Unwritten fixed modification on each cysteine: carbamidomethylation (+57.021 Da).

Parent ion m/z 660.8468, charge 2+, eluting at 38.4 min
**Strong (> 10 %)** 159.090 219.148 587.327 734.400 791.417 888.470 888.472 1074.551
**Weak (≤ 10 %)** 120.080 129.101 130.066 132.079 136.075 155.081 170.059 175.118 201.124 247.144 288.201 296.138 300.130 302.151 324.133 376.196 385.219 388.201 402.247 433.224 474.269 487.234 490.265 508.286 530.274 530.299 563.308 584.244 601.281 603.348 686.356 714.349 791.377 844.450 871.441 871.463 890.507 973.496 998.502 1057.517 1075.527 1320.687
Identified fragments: 175.118 is y1, 288.201 is y2, 402.247 is y3, 530.299 is y4, 587.327 is y5, 734.400 is y6, 791.417 is y7, 888.470 is y8, 1074.551 is y9, 247.144 is b2, 433.224 is b3, 530.274 is b4, 791.377 is b7, 385.219 is y3-NH3, 871.441 is y8-NH3, 1057.517 is y9-NH3, 219.148 is a2, 1320.687 is p, 155.081 is int PG, 300.130 is int GQN, 302.151 is int PGF, 487.234 is int PGFGQ, 120.080 is F immonium, 159.090 is W immonium
Possible identities:
* FVWPGFGQNIR, 99%
Error: +1.2 ppm
Protein: phosphoenolpyruvate carboxykinase (GTP) (PCK1, A0A095BVS7)
Location: 529-539

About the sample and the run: Species sampled: Schistosoma haematobium. Sample details: strain: Egyptian strain. Digestion: trypsin. MS used: TripleTOF 5600.